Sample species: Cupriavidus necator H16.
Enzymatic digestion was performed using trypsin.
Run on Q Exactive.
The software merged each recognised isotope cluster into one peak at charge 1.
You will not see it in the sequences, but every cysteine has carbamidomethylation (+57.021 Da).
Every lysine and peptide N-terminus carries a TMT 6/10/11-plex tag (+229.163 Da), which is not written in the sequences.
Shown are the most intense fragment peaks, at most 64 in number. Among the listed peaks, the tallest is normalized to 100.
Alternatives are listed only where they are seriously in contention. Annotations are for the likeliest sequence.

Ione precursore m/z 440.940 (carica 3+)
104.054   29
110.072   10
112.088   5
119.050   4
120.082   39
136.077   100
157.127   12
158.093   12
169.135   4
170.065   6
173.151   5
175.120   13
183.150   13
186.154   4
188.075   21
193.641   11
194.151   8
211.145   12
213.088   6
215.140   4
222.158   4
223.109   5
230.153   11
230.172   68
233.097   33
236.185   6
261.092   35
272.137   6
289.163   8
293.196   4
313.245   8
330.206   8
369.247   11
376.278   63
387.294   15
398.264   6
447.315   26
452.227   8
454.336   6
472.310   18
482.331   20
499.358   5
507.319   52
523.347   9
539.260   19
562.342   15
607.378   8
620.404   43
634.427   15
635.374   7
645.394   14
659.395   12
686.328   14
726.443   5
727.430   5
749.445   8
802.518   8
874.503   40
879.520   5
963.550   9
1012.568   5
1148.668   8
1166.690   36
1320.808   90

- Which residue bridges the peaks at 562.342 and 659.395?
  The spacing comes out at 97.053. That corresponds to proline (P), residue mass 97.053.

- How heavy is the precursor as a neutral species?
  Neutral mass: 1319.798 Da; formula: (m/z − 1.00728) × 3.

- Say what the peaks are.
  * 376.28 = y1
* 447.32 = y2
* 562.34 = y3
* 659.40 = y4
* 330.21 = y4++
* 193.64 = b1++
* 499.36 = b2
* 874.50 = b5
* 482.33 = b2-NH3
* 645.39 = b3-NH3
* 634.43 = a3
* 1320.81 = parent
* 112.09 = imm R-NH3
* 136.08 = imm Y
* 230.17 = whole tag

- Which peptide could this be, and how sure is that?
  RLYPDAK
Match probability: 0.99
Close rivals: none

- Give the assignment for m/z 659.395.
  It is y4 at m/z 659.395: the last 4 residues (PDAK), charge 1+.

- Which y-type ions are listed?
  y1, y2, y3 and y4.

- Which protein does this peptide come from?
  Aminotransferase (tyrB1, Q0KCH9), residues 118 to 124.